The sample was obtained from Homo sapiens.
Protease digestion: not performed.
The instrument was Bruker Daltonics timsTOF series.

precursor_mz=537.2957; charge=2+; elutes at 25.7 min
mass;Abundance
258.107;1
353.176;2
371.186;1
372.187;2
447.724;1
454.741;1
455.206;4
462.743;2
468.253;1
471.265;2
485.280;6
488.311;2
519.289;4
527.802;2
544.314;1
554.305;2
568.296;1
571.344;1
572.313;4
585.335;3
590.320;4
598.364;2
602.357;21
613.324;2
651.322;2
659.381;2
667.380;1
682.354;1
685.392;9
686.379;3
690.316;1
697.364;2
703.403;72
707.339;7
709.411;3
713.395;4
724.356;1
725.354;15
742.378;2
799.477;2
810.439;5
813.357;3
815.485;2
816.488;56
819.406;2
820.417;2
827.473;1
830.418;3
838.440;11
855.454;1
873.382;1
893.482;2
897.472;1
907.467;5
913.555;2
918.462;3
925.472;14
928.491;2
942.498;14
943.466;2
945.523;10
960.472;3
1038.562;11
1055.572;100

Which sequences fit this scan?
QEITNRLSL - near certain, 99%

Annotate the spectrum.
488.311 -> y4; 602.357 -> y5; 703.403 -> y6; 816.488 -> y7; 945.523 -> y8; 258.107 -> b2; 371.186 -> b3; 742.378 -> b6; 855.454 -> b7; 942.498 -> b8; 585.335 -> y5-NH3; 685.392 -> y6-H2O; 686.379 -> y6-NH3; 799.477 -> y7-NH3; 928.491 -> y8-NH3; 353.176 -> b3-H2O; 455.206 -> b4-NH3; 724.356 -> b6-H2O; 725.354 -> b6-NH3; 838.440 -> b7-NH3; 925.472 -> b8-NH3; 462.743 -> b8-H2O 2+; 827.473 -> a7; 471.265 -> int NRLS; 485.280 -> int ITNR

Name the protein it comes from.
Interferon-induced GTP-binding protein Mx2 (MX2, P20592), residues 331 to 339.

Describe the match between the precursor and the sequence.
The theoretical value, m/z 537.3011, yields a relative error of -10.1 ppm.